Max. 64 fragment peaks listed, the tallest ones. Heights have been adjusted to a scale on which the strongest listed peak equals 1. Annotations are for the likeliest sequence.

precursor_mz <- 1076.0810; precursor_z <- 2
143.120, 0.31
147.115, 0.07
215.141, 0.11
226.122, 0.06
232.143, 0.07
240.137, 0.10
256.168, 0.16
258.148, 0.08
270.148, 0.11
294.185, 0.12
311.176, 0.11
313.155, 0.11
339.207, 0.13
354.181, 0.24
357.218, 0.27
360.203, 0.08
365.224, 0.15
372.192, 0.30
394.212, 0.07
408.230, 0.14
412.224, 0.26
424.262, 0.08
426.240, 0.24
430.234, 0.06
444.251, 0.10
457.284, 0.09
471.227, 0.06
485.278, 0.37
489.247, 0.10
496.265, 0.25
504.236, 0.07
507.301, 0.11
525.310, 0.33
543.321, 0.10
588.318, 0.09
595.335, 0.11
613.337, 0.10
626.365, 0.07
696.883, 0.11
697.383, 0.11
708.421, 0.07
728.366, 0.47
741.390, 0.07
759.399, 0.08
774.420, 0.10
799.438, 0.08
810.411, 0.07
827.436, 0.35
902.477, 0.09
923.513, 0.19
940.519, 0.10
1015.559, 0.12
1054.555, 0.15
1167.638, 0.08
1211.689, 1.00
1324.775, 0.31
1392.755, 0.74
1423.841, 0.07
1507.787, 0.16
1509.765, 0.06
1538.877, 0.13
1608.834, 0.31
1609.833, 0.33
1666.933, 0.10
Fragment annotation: 147.115 (y1); 294.185 (y2); 365.224 (y3); 496.265 (y4); 595.335 (y5); 708.421 (y6); 923.513 (y8); 1054.555 (y9); 1167.638 (y10); 1392.755 (y12); 696.883 (y12++); 1507.787 (y13); 1608.834 (y14); 256.168 (b3); 357.218 (b4); 444.251 (b5); 543.321 (b6); 759.399 (b8); 339.207 (b4-H2O); 426.240 (b5-H2O); 525.310 (b6-H2O); 626.365 (b7-H2O); 741.390 (b8-H2O); 697.383 (y12++ isotope); 1609.833 (y14 isotope)
Call: AAITSVTDPQLMSQLVMAFK
Conf.: near certain, 99%
Mods: none; Monoisotopic mass: 2150.1115 Da; Mass error: +16.7 ppm; Explained intensity: 41%; Cleavages seen: 15 of 19; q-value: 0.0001; Species: Leuconostoc gasicomitatum; Precursor neutral mass: 2150.147 Da

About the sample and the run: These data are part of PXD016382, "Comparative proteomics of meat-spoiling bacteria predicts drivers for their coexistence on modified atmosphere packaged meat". Sample details: material: bacterial cells; medium: meat simulation medium; time: exponential growth phase. Proteins were subjected to digestion with trypsin. Fragmentation by HCD; spectra measured on Q Exactive HF-X.